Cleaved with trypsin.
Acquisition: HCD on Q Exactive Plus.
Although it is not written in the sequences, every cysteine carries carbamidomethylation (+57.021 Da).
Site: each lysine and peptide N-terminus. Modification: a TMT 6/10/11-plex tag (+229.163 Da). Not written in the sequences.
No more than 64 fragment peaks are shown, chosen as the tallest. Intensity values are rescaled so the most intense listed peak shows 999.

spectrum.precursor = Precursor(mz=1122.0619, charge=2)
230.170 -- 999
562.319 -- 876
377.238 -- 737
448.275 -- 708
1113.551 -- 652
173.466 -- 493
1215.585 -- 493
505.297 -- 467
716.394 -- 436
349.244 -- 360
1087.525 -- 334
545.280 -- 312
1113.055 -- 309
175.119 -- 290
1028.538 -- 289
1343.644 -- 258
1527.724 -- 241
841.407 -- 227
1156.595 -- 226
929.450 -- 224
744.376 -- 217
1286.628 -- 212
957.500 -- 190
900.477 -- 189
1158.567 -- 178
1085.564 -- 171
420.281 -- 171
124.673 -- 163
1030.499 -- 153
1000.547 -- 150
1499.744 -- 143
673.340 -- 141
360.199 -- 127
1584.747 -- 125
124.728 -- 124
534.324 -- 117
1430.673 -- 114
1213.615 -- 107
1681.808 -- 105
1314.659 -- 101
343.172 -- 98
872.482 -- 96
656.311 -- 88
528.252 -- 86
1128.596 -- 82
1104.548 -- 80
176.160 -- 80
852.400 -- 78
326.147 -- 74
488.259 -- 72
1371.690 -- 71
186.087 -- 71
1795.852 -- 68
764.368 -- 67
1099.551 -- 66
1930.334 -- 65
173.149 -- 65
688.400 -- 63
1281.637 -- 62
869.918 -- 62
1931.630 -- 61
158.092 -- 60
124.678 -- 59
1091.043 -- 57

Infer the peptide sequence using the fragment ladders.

Neutral precursor mass: 2242.109 Da, from m/z 1122.0619 at charge 2+.

y ladder, starting at 19.018 for water plus a proton, read from the C-terminus:
y1 175.119: +156.101 = R
y3 360.199: +185.080 = a gap that may be A + N, or G + Q (this step gives no order)
y4 488.259: +128.060 = Q
y5 545.280: +57.021 = G
y6 673.340: +128.060 = Q
y7 744.376: +71.036 = A
y9 929.450: +185.074 = a gap that may be A + N, or G + Q (this step gives no order)
y10 1030.499: +101.049 = T
y11 1087.525: +57.026 = G
y12 1158.567: +71.042 = A
y13 1215.585: +57.018 = G
y14 1286.628: +71.043 = A
y15 1343.644: +57.016 = G
y16 1430.673: +87.029 = S
y17 1527.724: +97.051 = P
y18 1584.747: +57.023 = G
y19 1681.808: +97.061 = P
y 1795.852: +114.044 = tentatively N, or G + G
MH+ minus the last y ion: 447.26 = a gap that may be A + F, after taking off the terminal +229.16 (this step gives no order)

b series, read from the N-terminus, beginning at a proton (1.007):
b1 377.238: +376.231 = F with the terminal +229.16
b2 448.275: +71.037 = A
b3 505.297: +57.022 = G
b4 562.319: +57.022 = G
b6 716.394: +154.075 = a gap that may be G + P (this step gives no order)
b8 900.477: +184.083 = a gap that may be P + S (this step gives no order)
b9 957.500: +57.023 = G
b10 1028.538: +71.038 = A
b11 1085.564: +57.026 = G
b12 1156.595: +71.031 = A
b13 1213.615: +57.020 = G
b14 1314.659: +101.044 = T
b15 1371.690: +57.031 = G
b16 1499.744: +128.054 = Q

These singly charged ions give only part of the sequence: FAGGPGPSGAGAGTGQAQGQ(185.080 Da)R.

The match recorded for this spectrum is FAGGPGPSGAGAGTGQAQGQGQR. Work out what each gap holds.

185.080 = GQ (calculated 185.080)
Calculated mass 2242.104 Da; observed 2242.109 Da.

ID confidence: 0.99
Peak identities:
230.170 → tag ion
562.319 → b4
377.238 → b1
448.275 → b2
1113.551 → p-NH3²⁺
1215.585 → y13
505.297 → b3
716.394 → b6
349.244 → a1
1087.525 → y11
545.280 → y5
1113.055 → p-H2O²⁺
175.119 → y1
1028.538 → b10
1343.644 → y15
1527.724 → y17
841.407 → y19²⁺
1156.595 → b12
929.450 → y9
744.376 → y7
1286.628 → y14
957.500 → b9
900.477 → b8
1158.567 → y12
1085.564 → b11
420.281 → a2
1030.499 → y10
1000.547 → a10
1499.744 → b16
673.340 → y6
360.199 → y3
1584.747 → y18
534.324 → a4
1430.673 → y16
1213.615 → b13
1681.808 → y19
1314.659 → b14
343.172 → y3-NH3
872.482 → a8
656.311 → y6-NH3
528.252 → y5-NH3
1128.596 → a12
488.259 → y4
1371.690 → b15
186.087 → internal GQ
1795.852 → y21
764.368 → y17²⁺
688.400 → a6
869.918 → y20²⁺
158.092 → y1-NH3